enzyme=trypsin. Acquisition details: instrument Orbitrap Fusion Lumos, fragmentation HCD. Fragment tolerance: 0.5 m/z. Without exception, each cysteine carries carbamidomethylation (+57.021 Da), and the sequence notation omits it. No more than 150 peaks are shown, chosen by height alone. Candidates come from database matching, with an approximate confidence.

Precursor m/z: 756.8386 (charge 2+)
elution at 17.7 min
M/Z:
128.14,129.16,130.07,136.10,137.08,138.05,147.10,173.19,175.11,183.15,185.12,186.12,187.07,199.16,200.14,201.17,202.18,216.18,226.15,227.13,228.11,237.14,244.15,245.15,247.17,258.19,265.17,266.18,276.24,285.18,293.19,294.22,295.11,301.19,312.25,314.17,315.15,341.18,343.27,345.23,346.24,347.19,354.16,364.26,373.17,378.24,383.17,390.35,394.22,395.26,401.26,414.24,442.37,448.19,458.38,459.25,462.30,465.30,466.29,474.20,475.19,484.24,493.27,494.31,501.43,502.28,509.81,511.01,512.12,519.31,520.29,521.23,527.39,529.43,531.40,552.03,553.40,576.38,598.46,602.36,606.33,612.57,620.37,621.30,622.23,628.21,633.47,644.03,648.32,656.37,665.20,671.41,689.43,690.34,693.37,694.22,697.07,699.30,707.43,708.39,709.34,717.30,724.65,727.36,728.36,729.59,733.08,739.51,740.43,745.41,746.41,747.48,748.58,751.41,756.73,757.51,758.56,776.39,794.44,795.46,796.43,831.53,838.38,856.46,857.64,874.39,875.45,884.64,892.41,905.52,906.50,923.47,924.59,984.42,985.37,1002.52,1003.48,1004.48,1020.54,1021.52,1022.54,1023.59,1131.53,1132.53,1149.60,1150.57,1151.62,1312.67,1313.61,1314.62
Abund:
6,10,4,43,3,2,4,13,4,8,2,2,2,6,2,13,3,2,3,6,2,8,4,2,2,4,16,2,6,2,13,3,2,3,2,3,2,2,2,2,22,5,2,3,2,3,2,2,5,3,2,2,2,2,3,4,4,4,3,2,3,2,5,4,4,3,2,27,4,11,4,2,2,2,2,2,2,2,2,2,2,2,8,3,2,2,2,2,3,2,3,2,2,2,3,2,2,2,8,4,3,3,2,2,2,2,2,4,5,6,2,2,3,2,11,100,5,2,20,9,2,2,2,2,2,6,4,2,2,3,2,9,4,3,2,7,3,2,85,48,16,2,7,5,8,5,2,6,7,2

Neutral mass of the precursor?
With 1.00728 as the proton mass, (m/z − 1.00728) × 2 = 1511.663 Da.

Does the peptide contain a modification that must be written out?
No.

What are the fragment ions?
129.16 (y1-H2O+), 136.10 (immonium Y), 147.10 (y1+), 173.19 (a2+), 183.15 (b2-H2O+), 201.17 (b2+), 258.19 (y2-H2O+), 276.24 (y2+), 346.24 (b3-H2O+), 364.26 (b3+), 462.30 (y4+), 465.30 (a4+), 493.27 (b4+), 511.01 (y10++), 519.31 (y5+), 520.29 (y5+ 13C), 602.36 (y6-H2O+), 620.37 (y6+), 621.30 (y6+ 13C), 689.43 (y7-H2O+), 690.34 (y7-NH3+), 707.43 (y7+), 708.39 (y7+ 13C), 776.39 (y8-H2O+), 794.44 (y8+), 795.46 (y8+ 13C), 923.47 (y9+), 924.59 (y9+ 13C), 1002.52 (y10-H2O+), 1020.54 (y10+), 1021.52 (y10+ 13C), 1131.53 (y11-H2O+), 1149.60 (y11+), 1150.57 (y11+ 13C), 1312.67 (y12+)

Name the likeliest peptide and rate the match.
1) VTYEPESSTGGEEK (0.99)

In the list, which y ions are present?
y1, y2, y4, y5, y6, y7, y8, y9, y10, y11 and y12.